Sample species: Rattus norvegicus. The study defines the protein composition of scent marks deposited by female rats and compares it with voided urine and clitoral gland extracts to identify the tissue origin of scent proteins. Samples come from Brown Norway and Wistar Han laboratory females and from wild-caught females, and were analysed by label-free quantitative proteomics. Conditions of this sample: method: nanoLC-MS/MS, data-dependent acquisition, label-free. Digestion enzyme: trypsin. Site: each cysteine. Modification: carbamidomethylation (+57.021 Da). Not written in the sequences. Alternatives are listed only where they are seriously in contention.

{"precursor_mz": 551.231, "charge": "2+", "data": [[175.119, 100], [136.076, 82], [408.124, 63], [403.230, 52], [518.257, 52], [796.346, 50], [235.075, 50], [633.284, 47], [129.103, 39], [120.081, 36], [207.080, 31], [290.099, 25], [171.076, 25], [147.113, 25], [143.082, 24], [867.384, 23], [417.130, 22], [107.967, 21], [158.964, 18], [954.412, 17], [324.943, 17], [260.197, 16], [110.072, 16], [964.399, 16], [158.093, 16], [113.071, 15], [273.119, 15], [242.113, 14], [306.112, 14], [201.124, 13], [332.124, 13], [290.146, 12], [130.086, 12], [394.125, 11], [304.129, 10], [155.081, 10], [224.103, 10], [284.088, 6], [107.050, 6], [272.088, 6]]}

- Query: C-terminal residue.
  Residue: arginine (R).

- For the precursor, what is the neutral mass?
  The expression (m/z − 1.00728) × 2 evaluates to 1100.447 Da.

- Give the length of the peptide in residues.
  9 residues.

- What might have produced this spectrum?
  M(ox)SAYDDLN(deam)R, probability 0.99

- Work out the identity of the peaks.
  {"immonium Y": 136.076, "y(1)-NH3": 158.093, "b(2)-CH4SO": 171.076, "y(1)": 175.119, "a(2)": 207.080, "b(2)": 235.075, "b(3)-CH4SO": 242.113, "y(2)-NH3": 273.119, "y(2)": 290.146, "b(3)": 306.112, "YDD internal": 394.125, "y(3)": 403.230, "y(4)": 518.257, "y(5)": 633.284, "y(6)": 796.346, "y(7)": 867.384, "y(8)": 954.412}

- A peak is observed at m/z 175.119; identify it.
  You are looking at y(1) at m/z 175.119, which corresponds to the last residue (R), charge 1+.

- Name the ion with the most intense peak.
  The ion y(1) accounts for m/z 175.119: the last residue (R), charge 1+.

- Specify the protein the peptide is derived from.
  RCG50100 (Aadacl2fm3l1, A6JVL1), residues 70 to 78.